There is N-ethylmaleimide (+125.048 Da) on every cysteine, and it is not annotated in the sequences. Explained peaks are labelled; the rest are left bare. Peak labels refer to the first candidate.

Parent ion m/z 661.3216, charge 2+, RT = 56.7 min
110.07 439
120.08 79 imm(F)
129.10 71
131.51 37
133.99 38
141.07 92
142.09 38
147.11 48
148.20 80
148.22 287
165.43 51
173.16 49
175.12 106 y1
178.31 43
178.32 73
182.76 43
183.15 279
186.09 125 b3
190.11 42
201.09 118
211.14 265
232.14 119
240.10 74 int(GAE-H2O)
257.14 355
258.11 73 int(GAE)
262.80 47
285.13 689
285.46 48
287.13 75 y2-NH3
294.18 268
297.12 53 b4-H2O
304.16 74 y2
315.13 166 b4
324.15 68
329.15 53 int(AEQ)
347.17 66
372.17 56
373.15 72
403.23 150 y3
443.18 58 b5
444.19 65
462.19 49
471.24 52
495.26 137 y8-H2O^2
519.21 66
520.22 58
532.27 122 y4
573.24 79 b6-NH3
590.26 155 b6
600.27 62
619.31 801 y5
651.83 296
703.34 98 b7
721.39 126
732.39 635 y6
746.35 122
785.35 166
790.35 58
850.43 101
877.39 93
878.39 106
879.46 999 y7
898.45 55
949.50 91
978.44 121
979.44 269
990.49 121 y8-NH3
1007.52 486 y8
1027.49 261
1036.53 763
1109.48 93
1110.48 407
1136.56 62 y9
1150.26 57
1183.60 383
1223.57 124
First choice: GGAEQFISEVER - confident, 99%
PTMs: none; Chemical formula: C56H88N16O21; Theoretical neutral mass: 1320.6310 Da; Precursor error: -1.8 ppm; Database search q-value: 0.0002; Precursor neutral mass: 1320.629 Da; Residues whose order the peaks leave open: G1-A3
Likely also present: HFSVEGQLEFK, charge 2, m/z 660.83; its peaks: b2 at 285.13, y2 at 294.18, b3 at 372.17, y6 at 721.39, b7 at 785.35, y7 at 850.43, b8 at 898.45, y8 at 949.50, b9 at 1027.49, y9 at 1036.53, y10 at 1183.60

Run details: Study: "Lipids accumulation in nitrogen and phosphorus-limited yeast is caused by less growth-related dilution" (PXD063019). The study covers Yarrowia lipolytica and Rhodotorula toruloides. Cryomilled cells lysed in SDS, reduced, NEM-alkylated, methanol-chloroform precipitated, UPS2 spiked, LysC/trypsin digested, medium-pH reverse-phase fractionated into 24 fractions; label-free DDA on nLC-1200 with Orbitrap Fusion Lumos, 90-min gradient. Recorded for this sample: strain: IFO0880; material: cells; method: label-free data-dependent acquisition, Orbitrap Fusion Lumos. The protease here was trypsin. Fragmentation: HCD.